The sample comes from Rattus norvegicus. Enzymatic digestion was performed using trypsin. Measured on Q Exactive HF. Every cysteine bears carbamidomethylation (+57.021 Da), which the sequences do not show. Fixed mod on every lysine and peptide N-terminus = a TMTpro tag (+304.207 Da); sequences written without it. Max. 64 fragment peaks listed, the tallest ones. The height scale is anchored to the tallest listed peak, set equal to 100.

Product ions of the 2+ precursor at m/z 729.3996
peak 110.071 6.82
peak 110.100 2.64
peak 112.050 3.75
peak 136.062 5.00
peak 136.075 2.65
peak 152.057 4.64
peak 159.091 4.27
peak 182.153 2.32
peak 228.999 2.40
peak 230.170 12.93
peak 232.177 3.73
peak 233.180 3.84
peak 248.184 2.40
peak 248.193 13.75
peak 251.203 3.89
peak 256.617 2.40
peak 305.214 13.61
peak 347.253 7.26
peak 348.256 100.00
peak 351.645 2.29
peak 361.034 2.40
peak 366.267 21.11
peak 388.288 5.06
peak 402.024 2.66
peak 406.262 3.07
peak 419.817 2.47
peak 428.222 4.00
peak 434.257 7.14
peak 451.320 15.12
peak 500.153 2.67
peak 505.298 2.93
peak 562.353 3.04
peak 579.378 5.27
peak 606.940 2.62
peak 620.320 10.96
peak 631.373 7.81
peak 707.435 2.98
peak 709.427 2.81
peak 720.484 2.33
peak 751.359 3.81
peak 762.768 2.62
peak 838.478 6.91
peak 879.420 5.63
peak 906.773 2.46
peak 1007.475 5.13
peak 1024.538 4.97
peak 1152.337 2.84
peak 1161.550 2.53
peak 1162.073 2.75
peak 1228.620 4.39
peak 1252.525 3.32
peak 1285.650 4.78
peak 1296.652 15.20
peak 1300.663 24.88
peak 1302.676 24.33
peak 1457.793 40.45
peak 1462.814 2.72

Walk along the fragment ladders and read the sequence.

From precursor m/z 729.3996 and charge 2+, the neutral mass comes to 1456.785 Da.

y ladder, read from the C-terminal end, beginning with water plus a proton (19.018):
y1 451.320: +432.302 = K(+304.21)
y2 579.378: +128.058 = Q
y3 707.435: +128.057 = Q
y4 838.478: +131.043 = M
y? 1024.538: +186.060 = possibly W, or A + D, or E + G (order not shown)
Step from the last y ion to MH+: 433.25 = E with the terminal +304.21

b ions read from the N-terminal end; the starting point is a proton (1.007):
b1 434.257: +433.250 = E with the terminal +304.21
b2 505.298: +71.041 = A
b3 620.320: +115.022 = D
b4 751.359: +131.039 = M
b5 879.420: +128.061 = Q
b6 1007.475: +128.055 = Q
What is left from the last b ion to MH+ less water: 432.31 = K(+304.21)

Result: EADMQQK, 1456.784 Da (calculated).

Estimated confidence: high
Fragment annotation: 305.214: whole tag, 406.262: a1, 434.257: b1, 451.320: y1, 505.298: b2, 562.353: y2-NH3, 579.378: y2, 620.320: b3, 707.435: y3, 751.359: b4, 838.478: y4, 879.420: b5, 1007.475: b6, 1024.538: y6, 1457.793: p